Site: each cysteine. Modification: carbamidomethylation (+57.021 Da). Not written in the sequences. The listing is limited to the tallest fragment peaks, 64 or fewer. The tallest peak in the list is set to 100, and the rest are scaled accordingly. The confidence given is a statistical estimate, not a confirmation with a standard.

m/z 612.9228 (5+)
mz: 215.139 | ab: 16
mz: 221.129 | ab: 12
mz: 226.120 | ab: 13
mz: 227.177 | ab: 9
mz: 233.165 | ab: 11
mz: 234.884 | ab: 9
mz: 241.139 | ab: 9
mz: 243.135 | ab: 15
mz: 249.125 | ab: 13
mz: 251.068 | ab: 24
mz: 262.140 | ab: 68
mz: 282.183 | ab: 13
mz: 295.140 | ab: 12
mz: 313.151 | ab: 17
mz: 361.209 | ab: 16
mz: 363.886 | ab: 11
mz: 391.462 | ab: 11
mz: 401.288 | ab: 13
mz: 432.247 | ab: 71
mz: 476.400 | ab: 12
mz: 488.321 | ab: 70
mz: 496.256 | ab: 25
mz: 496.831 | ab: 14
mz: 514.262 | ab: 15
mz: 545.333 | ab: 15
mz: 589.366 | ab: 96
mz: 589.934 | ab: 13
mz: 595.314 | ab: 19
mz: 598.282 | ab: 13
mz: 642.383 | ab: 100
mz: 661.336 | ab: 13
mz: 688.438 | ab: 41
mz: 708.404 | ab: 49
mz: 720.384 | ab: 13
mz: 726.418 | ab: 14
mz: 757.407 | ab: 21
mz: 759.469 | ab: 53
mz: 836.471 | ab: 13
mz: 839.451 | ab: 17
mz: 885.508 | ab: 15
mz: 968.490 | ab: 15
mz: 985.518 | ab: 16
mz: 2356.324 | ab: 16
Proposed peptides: {"EDLRVLMEKEFPGFLENQKDPLAVDK": 0.90}
Modifications: none | Molecular formula: C137H218N34O43S | Theoretical neutral mass: 3059.5638 Da | Mass error: +4.5 ppm | Source protein: Protein S100-A10 (S100A10, P60903) | Protein positions: 29-54
What each peak is: 215.14 (LE-CO internal); 243.14 (LE internal); 249.13 (b4-NH3++); 262.14 (y2+); 282.18 (PLA internal); 361.21 (y3+); 432.25 (y4+); 496.26 (b4-H2O+); 514.26 (b4+); 545.33 (y5+); 595.31 (b5-H2O+); 642.38 (y6+); 708.40 (b6-H2O+); 726.42 (b6+); 757.41 (y7+); 839.45 (b7-H2O+); 885.51 (y8+); 968.49 (b8-H2O+)

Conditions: The sample material stems from Homo sapiens. Conditions of this sample: material: colon mucosa biopsy (sigmoid); clinical group: ulcerative colitis (non-inflamed tissue); method: nanoLC C18, Q Exactive Plus, positive DDA, label-free. Digestion was done with trypsin. Ion dissociation was performed by HCD.